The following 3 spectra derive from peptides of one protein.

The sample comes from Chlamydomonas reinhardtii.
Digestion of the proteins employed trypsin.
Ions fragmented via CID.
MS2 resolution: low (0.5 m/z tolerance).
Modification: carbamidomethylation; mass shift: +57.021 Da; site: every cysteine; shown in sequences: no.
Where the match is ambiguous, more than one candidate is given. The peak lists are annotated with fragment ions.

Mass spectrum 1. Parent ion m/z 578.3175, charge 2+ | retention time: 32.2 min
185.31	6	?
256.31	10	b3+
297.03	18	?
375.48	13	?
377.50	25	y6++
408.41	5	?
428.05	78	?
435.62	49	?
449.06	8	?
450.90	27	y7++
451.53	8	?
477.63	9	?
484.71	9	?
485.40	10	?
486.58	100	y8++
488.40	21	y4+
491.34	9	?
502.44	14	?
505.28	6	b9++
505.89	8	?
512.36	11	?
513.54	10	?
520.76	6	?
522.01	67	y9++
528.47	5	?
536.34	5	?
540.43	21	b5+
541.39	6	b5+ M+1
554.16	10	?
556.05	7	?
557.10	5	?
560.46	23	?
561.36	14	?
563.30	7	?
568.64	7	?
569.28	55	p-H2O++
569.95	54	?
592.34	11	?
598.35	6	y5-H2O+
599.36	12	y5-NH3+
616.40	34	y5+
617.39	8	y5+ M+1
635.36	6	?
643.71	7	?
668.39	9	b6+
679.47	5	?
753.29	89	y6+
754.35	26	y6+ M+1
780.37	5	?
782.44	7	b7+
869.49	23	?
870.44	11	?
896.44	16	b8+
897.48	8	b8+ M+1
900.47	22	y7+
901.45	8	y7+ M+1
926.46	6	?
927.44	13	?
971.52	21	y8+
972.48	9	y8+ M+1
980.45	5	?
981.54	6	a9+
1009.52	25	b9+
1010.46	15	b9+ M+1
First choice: IAAFHQNNIK
Conf.: secure, 99%
Lower-ranked matches: nothing close

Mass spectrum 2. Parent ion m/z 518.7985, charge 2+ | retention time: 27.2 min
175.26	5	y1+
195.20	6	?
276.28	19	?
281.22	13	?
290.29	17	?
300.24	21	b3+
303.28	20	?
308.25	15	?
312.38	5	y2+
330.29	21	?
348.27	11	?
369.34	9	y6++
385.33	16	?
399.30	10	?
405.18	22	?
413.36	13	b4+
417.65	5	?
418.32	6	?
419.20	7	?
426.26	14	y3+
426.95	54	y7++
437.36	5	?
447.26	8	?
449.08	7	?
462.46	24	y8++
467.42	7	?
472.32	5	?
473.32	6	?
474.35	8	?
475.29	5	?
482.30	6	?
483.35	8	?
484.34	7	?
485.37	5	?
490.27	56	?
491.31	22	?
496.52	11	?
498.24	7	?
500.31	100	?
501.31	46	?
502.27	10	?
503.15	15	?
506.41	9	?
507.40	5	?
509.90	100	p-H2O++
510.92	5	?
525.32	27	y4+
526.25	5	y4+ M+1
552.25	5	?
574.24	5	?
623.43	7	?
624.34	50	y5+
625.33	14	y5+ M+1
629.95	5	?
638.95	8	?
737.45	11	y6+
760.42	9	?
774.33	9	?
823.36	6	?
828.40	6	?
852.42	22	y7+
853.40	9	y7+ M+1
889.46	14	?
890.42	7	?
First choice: IADIVVNHR
Conf.: secure, 99%
Lower-ranked matches: nothing close

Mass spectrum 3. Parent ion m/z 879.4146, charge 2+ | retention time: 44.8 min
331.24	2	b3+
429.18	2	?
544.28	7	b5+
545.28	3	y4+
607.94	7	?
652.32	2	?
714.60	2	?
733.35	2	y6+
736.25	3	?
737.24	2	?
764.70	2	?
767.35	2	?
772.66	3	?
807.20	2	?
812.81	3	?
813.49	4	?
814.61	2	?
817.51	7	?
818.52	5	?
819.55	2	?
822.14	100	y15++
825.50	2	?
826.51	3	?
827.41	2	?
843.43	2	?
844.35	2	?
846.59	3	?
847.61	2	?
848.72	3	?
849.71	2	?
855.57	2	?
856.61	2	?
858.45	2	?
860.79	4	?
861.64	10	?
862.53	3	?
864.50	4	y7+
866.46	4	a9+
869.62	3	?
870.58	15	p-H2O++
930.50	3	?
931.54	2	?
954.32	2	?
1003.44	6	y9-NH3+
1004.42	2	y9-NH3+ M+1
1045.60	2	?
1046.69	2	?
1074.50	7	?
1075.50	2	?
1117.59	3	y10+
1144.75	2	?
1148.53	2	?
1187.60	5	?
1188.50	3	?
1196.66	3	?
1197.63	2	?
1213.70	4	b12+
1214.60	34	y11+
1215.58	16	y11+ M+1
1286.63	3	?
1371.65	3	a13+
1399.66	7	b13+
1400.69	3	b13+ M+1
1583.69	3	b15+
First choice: DSQGRPPGVMGMWPSR
Conf.: secure, 99%
Lower-ranked matches: nothing close

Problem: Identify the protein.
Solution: Alpha-amylase (CHLRE_08g362450v5, A0A2K3DGK5).

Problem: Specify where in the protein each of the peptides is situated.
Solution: IAAFHQNNIK (377-386), IADIVVNHR (388-396), DSQGRPPGVMGMWPSR (560-575).

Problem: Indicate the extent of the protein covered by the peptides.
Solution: The sequence coverage is 35 of 706 residues, equal to 5%.